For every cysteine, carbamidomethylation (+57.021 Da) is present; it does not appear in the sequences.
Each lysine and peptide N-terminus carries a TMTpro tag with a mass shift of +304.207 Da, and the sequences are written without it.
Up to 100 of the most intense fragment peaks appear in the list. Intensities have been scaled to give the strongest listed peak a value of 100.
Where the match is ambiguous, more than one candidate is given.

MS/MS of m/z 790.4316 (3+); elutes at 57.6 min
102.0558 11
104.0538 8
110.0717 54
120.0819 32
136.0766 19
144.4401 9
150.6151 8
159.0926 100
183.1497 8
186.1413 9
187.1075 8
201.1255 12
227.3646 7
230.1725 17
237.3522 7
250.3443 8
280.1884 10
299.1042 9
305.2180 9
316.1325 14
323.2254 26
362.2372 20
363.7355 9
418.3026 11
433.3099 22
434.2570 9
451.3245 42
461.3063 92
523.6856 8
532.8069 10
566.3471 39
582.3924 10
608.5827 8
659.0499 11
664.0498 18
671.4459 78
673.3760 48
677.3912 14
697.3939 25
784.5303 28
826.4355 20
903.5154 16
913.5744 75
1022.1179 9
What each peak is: 102.0558 Imm-E | 104.0538 Imm-M | 159.0926 Imm-W | 305.2180 intact tag | 316.1325 internal-EW | 362.2372 b1+ | 433.3099 a2+ | 451.3245 y1+ | 461.3063 b2+ | 566.3471 y2+ | 671.4459 b4+ | 697.3939 y3+ | 784.5303 b5+ | 826.4355 y4+ | 913.5744 b6+
Best candidate: GVPLLEWETDVEMDK
Assignment confidence: 0.90
Error: +10.5 ppm
Intensity explained: 58%
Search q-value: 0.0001
Observed mass: 2368.273 Da

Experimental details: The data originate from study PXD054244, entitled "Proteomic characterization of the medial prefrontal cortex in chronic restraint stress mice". The sample analysed here came from Mus musculus. Experimental condition: material: medial prefrontal cortex. The protease here was trypsin. Spectrometer: Orbitrap Fusion Lumos.